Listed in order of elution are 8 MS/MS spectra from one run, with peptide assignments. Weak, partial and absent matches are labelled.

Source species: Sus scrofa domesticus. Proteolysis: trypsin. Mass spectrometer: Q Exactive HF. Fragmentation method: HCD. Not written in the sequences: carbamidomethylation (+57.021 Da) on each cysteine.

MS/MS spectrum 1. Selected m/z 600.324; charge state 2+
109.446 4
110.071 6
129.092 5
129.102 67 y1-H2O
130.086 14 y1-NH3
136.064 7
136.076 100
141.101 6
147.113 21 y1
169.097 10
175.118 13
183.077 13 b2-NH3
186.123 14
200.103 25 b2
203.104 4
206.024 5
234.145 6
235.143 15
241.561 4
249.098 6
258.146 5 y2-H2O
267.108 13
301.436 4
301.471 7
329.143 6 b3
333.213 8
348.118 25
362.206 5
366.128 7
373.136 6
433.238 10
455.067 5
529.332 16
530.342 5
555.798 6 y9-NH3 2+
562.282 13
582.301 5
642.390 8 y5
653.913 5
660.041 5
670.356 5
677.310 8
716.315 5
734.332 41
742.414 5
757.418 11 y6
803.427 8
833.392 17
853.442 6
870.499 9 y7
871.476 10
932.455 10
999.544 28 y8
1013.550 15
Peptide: AQEIDRPLEK at M+1
ID confidence: 0.99
Not ruled out: none found
PTMs: none
Backbone bonds with an ion: 5 of 9
Order not shown by the fragments: A1-Q2, R6-E9

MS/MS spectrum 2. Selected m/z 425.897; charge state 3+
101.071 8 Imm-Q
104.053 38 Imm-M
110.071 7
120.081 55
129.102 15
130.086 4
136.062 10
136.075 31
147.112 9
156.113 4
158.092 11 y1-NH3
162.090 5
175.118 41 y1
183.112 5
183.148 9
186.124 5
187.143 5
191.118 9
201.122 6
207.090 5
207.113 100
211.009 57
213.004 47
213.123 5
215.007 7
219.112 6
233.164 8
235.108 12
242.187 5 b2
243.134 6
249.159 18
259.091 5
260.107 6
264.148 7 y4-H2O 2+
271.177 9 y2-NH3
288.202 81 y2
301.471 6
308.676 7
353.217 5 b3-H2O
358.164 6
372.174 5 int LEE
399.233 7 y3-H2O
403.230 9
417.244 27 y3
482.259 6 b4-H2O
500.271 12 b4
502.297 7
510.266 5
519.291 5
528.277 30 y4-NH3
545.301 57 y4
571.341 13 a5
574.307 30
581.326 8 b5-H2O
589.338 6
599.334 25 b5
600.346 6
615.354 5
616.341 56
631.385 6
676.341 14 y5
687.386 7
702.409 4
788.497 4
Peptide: KLEEVMQELR at M+1
ID confidence: 0.99
Not ruled out: none found
PTMs: none
Backbone bonds with an ion: 7 of 9
Order not shown by the fragments: K1-L2

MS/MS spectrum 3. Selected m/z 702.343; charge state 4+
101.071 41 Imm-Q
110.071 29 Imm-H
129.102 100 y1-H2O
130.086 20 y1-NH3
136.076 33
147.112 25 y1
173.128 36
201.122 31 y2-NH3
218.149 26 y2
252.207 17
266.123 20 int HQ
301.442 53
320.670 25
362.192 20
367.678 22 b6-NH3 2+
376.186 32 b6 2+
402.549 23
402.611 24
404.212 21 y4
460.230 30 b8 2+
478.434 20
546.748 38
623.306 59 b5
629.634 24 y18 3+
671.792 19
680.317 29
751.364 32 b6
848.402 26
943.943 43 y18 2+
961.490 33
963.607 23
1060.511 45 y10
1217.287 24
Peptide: KEDLHQPAPSQDEAAKVEEEVAGEAK at M+1
ID confidence: 0.90
Not ruled out: none found
PTMs: none
Backbone bonds with an ion: 7 of 25
Order not shown by the fragments: K1-H5, P7-A8, P9-K16, V17-A22, G23-E24

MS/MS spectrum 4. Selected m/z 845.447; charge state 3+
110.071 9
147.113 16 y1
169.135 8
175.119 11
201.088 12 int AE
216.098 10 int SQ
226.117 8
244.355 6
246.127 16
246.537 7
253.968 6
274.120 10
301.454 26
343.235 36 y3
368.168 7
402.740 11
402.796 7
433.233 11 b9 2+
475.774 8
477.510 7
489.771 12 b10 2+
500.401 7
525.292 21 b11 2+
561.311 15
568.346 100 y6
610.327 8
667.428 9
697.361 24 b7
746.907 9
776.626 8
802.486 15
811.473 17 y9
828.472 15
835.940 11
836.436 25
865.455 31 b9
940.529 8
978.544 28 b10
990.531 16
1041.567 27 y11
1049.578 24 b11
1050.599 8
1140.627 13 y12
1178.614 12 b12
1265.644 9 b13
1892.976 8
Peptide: SPRPTSAPAIAESQVTEGSVPGAPVK at M+1
ID confidence: 0.90
Not ruled out: none found
PTMs: none
Backbone bonds with an ion: 12 of 25
Order not shown by the fragments: S1-A7, P8-A9, T16-E17, G18-V20, P21-A23, P24-V25

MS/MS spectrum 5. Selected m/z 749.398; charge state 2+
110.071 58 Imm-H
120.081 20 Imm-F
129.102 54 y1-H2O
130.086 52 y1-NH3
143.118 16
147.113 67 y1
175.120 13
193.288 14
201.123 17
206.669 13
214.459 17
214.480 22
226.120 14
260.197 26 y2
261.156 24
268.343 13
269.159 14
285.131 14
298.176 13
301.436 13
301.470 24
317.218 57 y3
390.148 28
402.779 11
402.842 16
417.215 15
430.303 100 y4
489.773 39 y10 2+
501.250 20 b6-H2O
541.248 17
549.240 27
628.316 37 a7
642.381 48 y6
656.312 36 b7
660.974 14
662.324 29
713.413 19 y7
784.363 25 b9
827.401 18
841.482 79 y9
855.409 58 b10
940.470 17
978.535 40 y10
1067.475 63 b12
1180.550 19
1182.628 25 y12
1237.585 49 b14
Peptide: GSGIGFHGAAPDIGIK at M+1
ID confidence: 0.99
Not ruled out: none found
PTMs: none
Backbone bonds with an ion: 9 of 15
Order not shown by the fragments: G1-I4, G5-F6, G8-A9, P11-D12

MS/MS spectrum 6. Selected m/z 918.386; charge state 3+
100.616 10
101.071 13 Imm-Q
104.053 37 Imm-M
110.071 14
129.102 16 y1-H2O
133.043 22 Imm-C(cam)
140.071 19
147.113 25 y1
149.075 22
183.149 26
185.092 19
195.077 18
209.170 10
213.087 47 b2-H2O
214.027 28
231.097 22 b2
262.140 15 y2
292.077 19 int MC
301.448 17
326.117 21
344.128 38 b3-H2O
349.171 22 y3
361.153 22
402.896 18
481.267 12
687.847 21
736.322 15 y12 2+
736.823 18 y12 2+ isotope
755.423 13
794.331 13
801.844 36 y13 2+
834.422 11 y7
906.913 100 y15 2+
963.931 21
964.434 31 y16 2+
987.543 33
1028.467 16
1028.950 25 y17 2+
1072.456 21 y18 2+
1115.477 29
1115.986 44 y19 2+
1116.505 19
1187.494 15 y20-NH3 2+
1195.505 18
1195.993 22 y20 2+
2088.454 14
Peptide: ETMCSSEN(deam)PIMSQCFDRSELSDK at M+1
ID confidence: 0.55
Not ruled out: ETMCSSENPIMSQCFDRSELSDK at M+2, 0.35

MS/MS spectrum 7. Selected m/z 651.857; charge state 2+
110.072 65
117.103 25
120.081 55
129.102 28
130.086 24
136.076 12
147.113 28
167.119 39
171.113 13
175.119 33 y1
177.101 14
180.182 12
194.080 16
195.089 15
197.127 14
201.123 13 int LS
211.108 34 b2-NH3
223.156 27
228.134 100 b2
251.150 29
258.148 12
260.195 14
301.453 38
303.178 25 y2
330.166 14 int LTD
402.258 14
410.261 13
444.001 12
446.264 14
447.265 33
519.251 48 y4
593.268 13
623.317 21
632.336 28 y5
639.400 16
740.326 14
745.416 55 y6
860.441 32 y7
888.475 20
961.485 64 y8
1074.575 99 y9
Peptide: VQLTDLLSEQR at M+1
ID confidence: 0.99
Not ruled out: none found
PTMs: none
Backbone bonds with an ion: 8 of 10
Order not shown by the fragments: V1-Q2, S8-E9

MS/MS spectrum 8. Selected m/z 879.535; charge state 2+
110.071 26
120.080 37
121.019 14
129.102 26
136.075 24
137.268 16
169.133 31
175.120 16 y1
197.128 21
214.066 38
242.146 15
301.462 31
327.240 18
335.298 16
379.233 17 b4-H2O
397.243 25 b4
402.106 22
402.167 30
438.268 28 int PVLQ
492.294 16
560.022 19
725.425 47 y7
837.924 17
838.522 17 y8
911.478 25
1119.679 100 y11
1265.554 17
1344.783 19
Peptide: SLPVLQPLALPPGLSVR at M+1
ID confidence: 0.90
Not ruled out: none found
PTMs: none
Backbone bonds with an ion: 5 of 16
Order not shown by the fragments: S1-V4, L5-Q6, P7-A9, P11-V16